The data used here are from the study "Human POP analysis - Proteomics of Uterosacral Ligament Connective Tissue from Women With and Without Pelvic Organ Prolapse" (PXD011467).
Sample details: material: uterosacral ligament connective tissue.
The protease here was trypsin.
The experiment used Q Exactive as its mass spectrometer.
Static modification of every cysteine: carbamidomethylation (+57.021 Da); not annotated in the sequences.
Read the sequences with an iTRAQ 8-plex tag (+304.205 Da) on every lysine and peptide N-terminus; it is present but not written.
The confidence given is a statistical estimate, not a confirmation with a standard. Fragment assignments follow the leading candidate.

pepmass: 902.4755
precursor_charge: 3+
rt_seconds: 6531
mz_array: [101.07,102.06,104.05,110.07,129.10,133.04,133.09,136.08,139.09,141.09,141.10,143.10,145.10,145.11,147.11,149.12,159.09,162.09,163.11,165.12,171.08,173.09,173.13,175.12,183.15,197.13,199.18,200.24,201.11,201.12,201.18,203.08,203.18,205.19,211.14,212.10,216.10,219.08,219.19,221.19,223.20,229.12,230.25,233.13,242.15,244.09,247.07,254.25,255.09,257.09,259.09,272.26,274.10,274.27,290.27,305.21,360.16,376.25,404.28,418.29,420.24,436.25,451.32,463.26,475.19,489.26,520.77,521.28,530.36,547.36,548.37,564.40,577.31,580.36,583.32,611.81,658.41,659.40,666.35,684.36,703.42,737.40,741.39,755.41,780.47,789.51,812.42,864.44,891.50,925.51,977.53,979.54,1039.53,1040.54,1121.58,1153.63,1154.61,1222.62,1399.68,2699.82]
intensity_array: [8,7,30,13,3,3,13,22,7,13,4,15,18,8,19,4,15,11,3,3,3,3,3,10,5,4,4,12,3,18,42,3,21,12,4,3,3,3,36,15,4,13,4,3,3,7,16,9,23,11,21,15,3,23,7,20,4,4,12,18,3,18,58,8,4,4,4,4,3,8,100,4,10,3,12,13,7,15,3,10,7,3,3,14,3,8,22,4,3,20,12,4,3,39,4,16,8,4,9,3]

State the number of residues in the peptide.
The peptide is 19 residues long.

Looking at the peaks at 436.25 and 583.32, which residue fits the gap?
Peak-to-peak difference 147.07; matches phenylalanine (F), residue mass 147.07.

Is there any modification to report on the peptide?
Modifications to report: none.

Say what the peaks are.
548.37 y2, 451.32 y1, 1040.54 b7, 104.05 immonium M, 812.42 b5, 925.51 b6, 305.21 tag ion, 436.25 b1, 1153.63 b8, 659.40 y3-NH3, 755.41 b4, 583.32 b2, 684.36 b3, 1399.68 b10, 101.07 immonium Q, 789.51 y4, 658.41 y3-H2O, 360.16 int DLM, 475.19 int DLMD, 530.36 y2-H2O, 666.35 b3-H2O, 242.15 int AGI, 737.40 b4-H2O

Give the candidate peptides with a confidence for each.
* MFTAGIDLMDMASDILQPK - high, 99%

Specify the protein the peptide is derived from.
Delta(3,5)-Delta(2,4)-dienoyl-CoA isomerase, mitochondrial (ECH1, Q13011), residues 113 to 131.

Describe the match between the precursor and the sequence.
Calculation gives m/z 902.4773, hence an error of -1.9 ppm.

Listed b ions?
b1, b2, b3, b4, b5, b6, b7, b8 and b10.